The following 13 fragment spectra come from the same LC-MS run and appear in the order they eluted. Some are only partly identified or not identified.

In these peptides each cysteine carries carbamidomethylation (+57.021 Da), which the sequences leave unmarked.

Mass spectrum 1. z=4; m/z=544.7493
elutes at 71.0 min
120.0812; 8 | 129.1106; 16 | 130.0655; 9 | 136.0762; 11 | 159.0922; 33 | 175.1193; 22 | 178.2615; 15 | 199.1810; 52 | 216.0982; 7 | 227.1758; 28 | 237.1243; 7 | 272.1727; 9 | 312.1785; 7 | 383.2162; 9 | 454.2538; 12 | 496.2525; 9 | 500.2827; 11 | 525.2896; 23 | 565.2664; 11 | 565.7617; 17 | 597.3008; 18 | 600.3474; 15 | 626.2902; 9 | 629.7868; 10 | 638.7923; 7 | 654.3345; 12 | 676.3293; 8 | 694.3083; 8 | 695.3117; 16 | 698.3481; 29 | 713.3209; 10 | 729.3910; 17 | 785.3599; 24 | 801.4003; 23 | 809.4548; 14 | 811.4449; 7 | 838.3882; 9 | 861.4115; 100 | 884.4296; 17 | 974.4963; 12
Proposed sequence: ATHTNTSWEQAM(ox)FEAAAHR picked at isotope +1 - near certain, 99%
Monoisotopic mass: 2173.9600 Da; Explained intensity: 34%; Neutral mass: 2174.968 Da (M+1 peak)
Fragment matches: 159.0922 = imm(W) | 525.2896 = y5 | 801.4003 = y7 | 175.1193 = y1 | 565.7617 = y10-NH3++ | 695.3117 = b7-H2O | 654.3345 = y6 | 454.2538 = y4 | 565.2664 = y10-H2O++ | 629.7868 = y11-H2O++ | 713.3209 = b7 | 383.2162 = y3 | 626.2902 = b6 | 120.0812 = imm(F) | 638.7923 = y11++ | 312.1785 = y2

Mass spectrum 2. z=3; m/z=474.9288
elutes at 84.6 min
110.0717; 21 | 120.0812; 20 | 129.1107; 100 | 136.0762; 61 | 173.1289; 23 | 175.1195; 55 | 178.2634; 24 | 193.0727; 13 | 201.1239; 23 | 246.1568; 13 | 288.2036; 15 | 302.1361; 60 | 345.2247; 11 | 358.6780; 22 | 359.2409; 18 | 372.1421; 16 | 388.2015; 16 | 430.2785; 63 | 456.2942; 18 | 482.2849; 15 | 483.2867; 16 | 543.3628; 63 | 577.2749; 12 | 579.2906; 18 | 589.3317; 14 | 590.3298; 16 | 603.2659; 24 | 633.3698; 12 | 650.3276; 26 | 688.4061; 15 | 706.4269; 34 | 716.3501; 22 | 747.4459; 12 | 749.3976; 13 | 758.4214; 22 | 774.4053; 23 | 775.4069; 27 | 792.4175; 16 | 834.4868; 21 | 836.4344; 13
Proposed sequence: HDHVNLYIAAIR picked at isotope +1 - near certain, 99%
Monoisotopic mass: 1420.7575 Da; Explained intensity: 46%; Neutral mass: 1421.765 Da (M+1 peak)
Fragment matches: 543.3628 = y5 | 430.2785 = y4 | 136.0762 = imm(Y) | 302.1361 = b5++ | 175.1195 = y1 | 706.4269 = y6 | 603.2659 = b5 | 358.6780 = b6++ | 716.3501 = b6 | 110.0717 = imm(H) | 359.2409 = y3 | 372.1421 = b3-H2O | 288.2036 = y2

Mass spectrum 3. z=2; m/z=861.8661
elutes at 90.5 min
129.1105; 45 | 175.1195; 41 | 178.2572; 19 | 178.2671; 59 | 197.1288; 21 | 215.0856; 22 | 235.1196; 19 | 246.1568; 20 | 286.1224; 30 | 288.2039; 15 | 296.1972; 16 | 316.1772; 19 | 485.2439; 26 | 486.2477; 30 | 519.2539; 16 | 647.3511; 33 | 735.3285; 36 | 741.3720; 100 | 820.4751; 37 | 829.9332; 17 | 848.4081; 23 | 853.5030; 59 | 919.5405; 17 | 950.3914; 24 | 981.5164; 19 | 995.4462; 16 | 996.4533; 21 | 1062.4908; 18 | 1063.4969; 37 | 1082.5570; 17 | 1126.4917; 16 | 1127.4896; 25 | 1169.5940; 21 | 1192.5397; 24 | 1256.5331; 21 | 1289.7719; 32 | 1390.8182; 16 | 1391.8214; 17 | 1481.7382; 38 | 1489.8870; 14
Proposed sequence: MTAYEMM(ox)LSESQER picked at isotope +1 - very likely, 85% or something else - long shot, 15%
Monoisotopic mass: 1720.7106 Da; Explained intensity: 27%; Neutral mass: 1721.718 Da (M+1 peak)
Fragment matches: 175.1195 = y1 | 1063.4969 = y9-CH4SO isotope | 735.3285 = y6 | 286.1224 = b3-H2O | 1127.4896 = y9 isotope | 848.4081 = y7 | 215.0856 = b2-H2O | 996.4533 = y8 isotope | 1062.4908 = y9-CH4SO | 1126.4917 = y9 | 995.4462 = y8 | 519.2539 = y4

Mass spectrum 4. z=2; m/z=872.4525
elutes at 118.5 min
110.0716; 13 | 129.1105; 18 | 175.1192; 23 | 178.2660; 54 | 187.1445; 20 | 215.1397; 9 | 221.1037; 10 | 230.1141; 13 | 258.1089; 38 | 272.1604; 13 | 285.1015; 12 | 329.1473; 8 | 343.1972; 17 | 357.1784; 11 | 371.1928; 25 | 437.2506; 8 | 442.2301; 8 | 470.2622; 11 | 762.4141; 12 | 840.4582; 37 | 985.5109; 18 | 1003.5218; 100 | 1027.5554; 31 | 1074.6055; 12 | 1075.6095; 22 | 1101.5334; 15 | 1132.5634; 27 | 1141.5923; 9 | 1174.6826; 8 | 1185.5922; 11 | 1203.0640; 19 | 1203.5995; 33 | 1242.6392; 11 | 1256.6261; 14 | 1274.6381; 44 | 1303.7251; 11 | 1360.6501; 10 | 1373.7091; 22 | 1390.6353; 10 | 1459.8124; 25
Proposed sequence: HM(ox)GVEVGVVVGGGNIFR picked at isotope +1 - long shot, 30% or DGVGIIGSAAETNALAER - long shot, 15% or something else - toss-up, 55%
Neutral mass: 1742.890 Da (M+1 peak)
Fragment matches (first sequence): 175.1192 = y1 | 1075.6095 = y11 isotope | 110.0716 = imm(H) | 1074.6055 = y11 | 285.1015 = b2 | 221.1037 = b2-CH4SO

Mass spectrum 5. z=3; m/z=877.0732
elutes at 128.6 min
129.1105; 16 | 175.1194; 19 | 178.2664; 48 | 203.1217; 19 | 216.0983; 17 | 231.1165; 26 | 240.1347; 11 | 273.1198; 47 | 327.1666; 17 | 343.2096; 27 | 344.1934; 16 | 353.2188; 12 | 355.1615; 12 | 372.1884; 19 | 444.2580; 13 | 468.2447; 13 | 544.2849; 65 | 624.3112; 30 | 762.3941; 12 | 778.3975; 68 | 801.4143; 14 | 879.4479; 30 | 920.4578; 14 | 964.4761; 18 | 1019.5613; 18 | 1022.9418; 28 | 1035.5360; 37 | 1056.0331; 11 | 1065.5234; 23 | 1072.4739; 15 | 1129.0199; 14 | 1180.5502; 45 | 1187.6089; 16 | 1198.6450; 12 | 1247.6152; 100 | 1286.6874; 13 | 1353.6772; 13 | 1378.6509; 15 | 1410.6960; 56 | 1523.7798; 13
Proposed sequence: TNGVLVM(ox)CEVMMPDGVTPHPSNAR picked at isotope +1 - toss-up, 55% or TNGVLVMCEVM(ox)MPDGVTPHPSNAR picked at isotope +1 - toss-up, 40%
Neutral mass: 2628.198 Da (M+1 peak)
Fragment matches (first sequence): 1247.6152 = y12 | 778.3975 = y7 | 544.2849 = y5 | 273.1198 = b3 | 1035.5360 = y10 | 624.3112 = y12++ | 879.4479 = y8 | 1022.9418 = y18++ | 231.1165 = internal VM | 175.1194 = y1 | 203.1217 = internal VM-CO | 372.1884 = b4 | 216.0983 = b2 | 344.1934 = a4 | 1378.6509 = y13 | 1072.4739 = y19++ | 1129.0199 = y20++ | 468.2447 = b5-NH3 | 355.1615 = b4-NH3

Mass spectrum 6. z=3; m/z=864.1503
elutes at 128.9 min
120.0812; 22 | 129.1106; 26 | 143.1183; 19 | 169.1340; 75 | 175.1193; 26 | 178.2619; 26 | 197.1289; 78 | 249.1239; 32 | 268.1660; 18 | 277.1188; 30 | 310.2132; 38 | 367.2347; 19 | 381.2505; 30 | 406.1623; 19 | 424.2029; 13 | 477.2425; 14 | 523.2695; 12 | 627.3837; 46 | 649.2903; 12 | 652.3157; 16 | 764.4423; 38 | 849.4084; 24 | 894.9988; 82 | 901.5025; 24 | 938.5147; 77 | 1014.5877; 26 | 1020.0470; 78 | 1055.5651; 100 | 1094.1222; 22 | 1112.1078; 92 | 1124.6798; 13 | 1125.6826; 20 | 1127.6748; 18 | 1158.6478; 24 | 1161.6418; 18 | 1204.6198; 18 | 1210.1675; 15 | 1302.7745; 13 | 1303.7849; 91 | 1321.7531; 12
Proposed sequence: GIPVIAYSPIEQGHILHHPELIR picked at isotope +1 - near certain, 99%
Monoisotopic mass: 2588.4227 Da; Explained intensity: 68%; Neutral mass: 2589.429 Da (M+1 peak)
Fragment matches: 1055.5651 = y18++ | 1112.1078 = y19++ | 894.9988 = y15++ | 197.1289 = internal PV | 1020.0470 = y17++ | 938.5147 = y16++ | 169.1340 = internal PV-CO | 627.3837 = y5 | 764.4423 = y6 | 310.2132 = internal IPV | 381.2505 = internal PVIA | 1014.5877 = y8 | 175.1193 = y1 | 901.5025 = y7 | 143.1183 = a2 | 367.2347 = b4 | 268.1660 = b3 | 1127.6748 = y9 | 1161.6418 = y20++ | 1210.1675 = y21++ | 1321.7531 = y11

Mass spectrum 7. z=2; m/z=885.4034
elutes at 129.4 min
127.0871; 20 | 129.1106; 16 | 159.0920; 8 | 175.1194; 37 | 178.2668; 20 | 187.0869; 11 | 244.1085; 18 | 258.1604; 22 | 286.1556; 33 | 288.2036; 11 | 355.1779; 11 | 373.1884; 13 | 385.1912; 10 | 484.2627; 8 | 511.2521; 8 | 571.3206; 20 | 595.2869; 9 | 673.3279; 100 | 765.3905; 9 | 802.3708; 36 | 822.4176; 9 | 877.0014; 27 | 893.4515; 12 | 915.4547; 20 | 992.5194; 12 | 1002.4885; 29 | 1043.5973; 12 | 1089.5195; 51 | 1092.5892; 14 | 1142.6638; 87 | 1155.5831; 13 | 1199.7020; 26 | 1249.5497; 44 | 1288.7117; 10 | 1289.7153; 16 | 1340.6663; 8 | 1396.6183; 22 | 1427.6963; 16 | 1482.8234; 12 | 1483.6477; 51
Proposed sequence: VWSFCSSLEPASQDR picked at isotope +1 - near certain, 99%
Monoisotopic mass: 1767.7886 Da; Explained intensity: 52%; Neutral mass: 1768.792 Da (M+1 peak)
Fragment matches: 673.3279 = y6 | 1089.5195 = y10 | 1483.6477 = y13 | 1249.5497 = y11 | 175.1194 = y1 | 802.3708 = y7 | 286.1556 = b2 | 1002.4885 = y9 | 1396.6183 = y12 | 258.1604 = a2 | 915.4547 = y8 | 373.1884 = b3 | 355.1779 = b3-H2O | 159.0920 = imm(W)

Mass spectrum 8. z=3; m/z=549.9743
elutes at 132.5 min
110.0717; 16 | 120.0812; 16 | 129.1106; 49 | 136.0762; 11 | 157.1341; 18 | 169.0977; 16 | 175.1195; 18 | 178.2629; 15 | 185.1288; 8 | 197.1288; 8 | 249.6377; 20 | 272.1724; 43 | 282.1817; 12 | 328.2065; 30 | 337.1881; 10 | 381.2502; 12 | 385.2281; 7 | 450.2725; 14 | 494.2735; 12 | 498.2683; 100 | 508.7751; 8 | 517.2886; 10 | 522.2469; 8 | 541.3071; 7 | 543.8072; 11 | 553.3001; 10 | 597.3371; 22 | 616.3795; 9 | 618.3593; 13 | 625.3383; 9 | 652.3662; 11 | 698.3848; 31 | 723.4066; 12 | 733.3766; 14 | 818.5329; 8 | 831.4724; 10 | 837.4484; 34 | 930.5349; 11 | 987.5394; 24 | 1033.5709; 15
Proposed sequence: VPLN(deam)QVANITVPEPR - toss-up, 55% or VPLNQ(deam)VANITVPEPR - toss-up, 45%
Neutral mass: 1646.901 Da
Fragment matches (first sequence): 498.2683 = y4 | 272.1724 = y2 | 837.4484 = b8 | 698.3848 = y6 | 597.3371 = y5 | 249.6377 = y4++ | 175.1195 = y1 | 1033.5709 = b10-H2O | 723.4066 = b7 | 652.3662 = b6 | 553.3001 = b5 | 197.1288 = b2

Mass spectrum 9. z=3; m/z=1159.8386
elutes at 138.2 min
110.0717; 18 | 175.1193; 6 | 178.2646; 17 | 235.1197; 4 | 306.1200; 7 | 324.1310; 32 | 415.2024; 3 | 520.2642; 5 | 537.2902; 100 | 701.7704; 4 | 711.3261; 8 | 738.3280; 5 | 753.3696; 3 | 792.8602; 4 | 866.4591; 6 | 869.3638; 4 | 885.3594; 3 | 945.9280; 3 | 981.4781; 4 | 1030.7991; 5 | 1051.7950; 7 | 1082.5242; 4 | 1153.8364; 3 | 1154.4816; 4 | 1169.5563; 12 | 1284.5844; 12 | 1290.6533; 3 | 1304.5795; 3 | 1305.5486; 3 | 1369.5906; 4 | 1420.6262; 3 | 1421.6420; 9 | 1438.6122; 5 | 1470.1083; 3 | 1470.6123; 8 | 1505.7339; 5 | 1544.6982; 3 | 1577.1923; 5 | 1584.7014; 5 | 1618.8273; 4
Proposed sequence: DAHPM(ox)AVMCGCVGALSAFYHDSTDITDPHQR picked at isotope +2 - very likely, 90%
Monoisotopic mass: 3474.4850 Da; Explained intensity: 79%; Neutral mass: 3476.494 Da (M+2 peak)
Fragment matches: 537.2902 = y4 | 324.1310 = b3 | 110.0717 = imm(H) | 1284.5844 = y11 | 1169.5563 = y10 | 1421.6420 = y12 | 711.3261 = y12++ | 1470.6123 = b27++ isotope | 306.1200 = b3-H2O | 866.4591 = y7 | 175.1193 = y1 | 738.3280 = b7 | 520.2642 = y4-NH3 | 1584.7014 = y13 | 869.3638 = b8 | 235.1197 = internal HP | 1082.5242 = y9 | 981.4781 = y8 | 792.8602 = y13++ | 1369.5906 = y24++ | 701.7704 = b13++ | 753.3696 = y6 | 1305.5486 = b24++ | 1470.1083 = b27++ | 415.2024 = internal PM(ox)AV

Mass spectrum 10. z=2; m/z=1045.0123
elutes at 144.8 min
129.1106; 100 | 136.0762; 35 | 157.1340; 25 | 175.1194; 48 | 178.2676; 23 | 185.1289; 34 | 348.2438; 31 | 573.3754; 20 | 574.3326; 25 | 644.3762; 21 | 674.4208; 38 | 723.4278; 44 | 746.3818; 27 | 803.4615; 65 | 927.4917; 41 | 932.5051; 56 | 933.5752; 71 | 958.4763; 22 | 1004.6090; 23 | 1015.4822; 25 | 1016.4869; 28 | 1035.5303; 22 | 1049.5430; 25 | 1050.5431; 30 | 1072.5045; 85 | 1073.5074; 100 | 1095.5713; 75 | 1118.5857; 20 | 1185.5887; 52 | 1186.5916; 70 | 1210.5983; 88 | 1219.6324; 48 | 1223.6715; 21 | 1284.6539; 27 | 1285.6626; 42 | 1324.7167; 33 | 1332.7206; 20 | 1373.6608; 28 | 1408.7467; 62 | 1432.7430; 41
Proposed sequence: AMAGADYPVADVPADGDALIR picked at isotope +1 - toss-up, 60% or something else - toss-up, 40%
Neutral mass: 2088.010 Da (M+1 peak)
Fragment matches: 1408.7467 = y14 | 175.1194 = y1 | 927.4917 = y9 | 136.0762 = imm(Y) | 644.3762 = y6

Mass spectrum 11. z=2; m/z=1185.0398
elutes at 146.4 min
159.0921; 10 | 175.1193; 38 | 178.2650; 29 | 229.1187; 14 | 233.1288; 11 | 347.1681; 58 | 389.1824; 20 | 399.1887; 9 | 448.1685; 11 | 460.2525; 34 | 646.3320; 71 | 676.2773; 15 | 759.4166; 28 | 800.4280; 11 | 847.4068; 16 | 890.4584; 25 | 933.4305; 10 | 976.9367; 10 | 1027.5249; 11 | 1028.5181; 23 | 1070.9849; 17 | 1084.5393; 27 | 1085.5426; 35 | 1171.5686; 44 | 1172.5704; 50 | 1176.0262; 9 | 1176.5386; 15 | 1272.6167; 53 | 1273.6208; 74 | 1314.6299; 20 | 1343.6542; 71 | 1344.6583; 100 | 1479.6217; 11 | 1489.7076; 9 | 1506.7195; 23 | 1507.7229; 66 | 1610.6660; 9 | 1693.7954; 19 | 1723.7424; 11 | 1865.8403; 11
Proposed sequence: IDSTSGDWYATSGHMIWIGDR picked at isotope +1 - near certain, 99%
Monoisotopic mass: 2367.0590 Da; Explained intensity: 77%; Neutral mass: 2368.065 Da (M+1 peak)
Fragment matches: 1344.6583 = y12 isotope | 1273.6208 = y11 isotope | 646.3320 = y5 | 1343.6542 = y12 | 1507.7229 = y13 isotope | 347.1681 = y3 | 1272.6167 = y11 | 1172.5704 = y10 isotope | 1171.5686 = y10 | 175.1193 = y1 | 1085.5426 = y9 isotope | 460.2525 = y4 | 759.4166 = y6 | 1084.5393 = y9 | 890.4584 = y7 | 1506.7195 = y13 | 676.2773 = b7 | 229.1187 = b2 | 1027.5249 = y8 | 159.0921 = imm(W) | 399.1887 = b4-H2O | 1176.0262 = p-NH3++

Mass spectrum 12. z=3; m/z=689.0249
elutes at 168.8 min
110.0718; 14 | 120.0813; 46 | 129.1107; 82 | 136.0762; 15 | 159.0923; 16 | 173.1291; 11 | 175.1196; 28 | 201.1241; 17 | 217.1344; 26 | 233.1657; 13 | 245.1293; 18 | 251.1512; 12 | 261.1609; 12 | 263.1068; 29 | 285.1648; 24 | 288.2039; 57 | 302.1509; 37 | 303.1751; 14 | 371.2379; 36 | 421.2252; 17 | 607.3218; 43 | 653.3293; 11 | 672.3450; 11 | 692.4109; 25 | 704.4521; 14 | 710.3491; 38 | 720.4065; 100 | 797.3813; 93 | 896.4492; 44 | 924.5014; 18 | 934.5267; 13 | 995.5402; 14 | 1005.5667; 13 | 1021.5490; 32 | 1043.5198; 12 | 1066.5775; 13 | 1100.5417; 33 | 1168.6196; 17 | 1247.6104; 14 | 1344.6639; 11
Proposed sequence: HLLDAGIPFGFVSGYSDIR picked at isotope +1 - near certain, 99%
Monoisotopic mass: 2063.0476 Da; Explained intensity: 66%; Neutral mass: 2064.053 Da (M+1 peak)
Fragment matches: 720.4065 = b7 | 797.3813 = y7 | 288.2039 = y2 | 120.0813 = imm(F) | 896.4492 = y8 | 607.3218 = b6 | 710.3491 = y6 | 302.1509 = internal PFG | 1100.5417 = y10 | 1021.5490 = b10 | 175.1196 = y1 | 217.1344 = internal PF-CO | 692.4109 = a7 | 245.1293 = internal PF | 1168.6196 = b11 | 136.0762 = imm(Y) | 110.0718 = imm(H) | 1247.6104 = y11 | 1043.5198 = y9 | 251.1512 = b2 | 653.3293 = y5 | 1344.6639 = y12

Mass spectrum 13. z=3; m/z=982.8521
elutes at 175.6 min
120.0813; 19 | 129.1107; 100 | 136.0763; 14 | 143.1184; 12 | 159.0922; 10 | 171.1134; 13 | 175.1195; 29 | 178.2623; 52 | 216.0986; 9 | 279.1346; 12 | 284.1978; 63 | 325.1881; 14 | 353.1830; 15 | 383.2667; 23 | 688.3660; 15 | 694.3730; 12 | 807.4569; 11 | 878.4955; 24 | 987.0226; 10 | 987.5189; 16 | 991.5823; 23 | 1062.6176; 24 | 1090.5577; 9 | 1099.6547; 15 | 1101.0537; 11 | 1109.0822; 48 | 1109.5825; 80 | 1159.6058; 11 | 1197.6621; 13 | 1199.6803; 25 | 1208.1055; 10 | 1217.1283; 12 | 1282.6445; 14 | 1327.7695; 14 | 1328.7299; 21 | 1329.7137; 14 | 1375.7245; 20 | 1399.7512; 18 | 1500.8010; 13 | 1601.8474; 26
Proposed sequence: GIIVMNTPFGNSITTAEHAIALMFAVAR picked at isotope +1 - likely, 65% or GIIVMN(deam)TPFGNSITTAEHAIALMFAVAR - long shot, 30%
Neutral mass: 2945.534 Da (M+1 peak)
Fragment matches (first sequence): 1109.5825 = y21++ isotope | 284.1978 = b3 | 1109.0822 = y21++ | 175.1195 = y1 | 1601.8474 = y15 | 1199.6803 = y11 | 878.4955 = y8 | 1062.6176 = y10 | 991.5823 = y9 | 383.2667 = b4 | 1328.7299 = y12 | 120.0813 = imm(F) | 1399.7512 = y13 | 987.5189 = y19++ isotope | 171.1134 = b2 | 1500.8010 = y14 | 143.1184 = a2 | 694.3730 = y6 | 807.4569 = y7 | 1159.6058 = y22++ | 987.0226 = y19++ | 1208.1055 = y23-NH3++ | 216.0986 = internal NT

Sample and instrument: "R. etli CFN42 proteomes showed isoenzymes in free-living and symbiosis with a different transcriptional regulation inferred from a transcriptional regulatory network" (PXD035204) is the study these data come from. The sample material stems from Rhizobium etli CFN 42. Sample details: strain: CFN42; material: free-living cells; setting: free-living culture; time: 6 h growth; medium: minimal medium with ammonium chloride and succinate. Protease for the digest: trypsin. Precursors were fragmented using HCD; instrument: LTQ.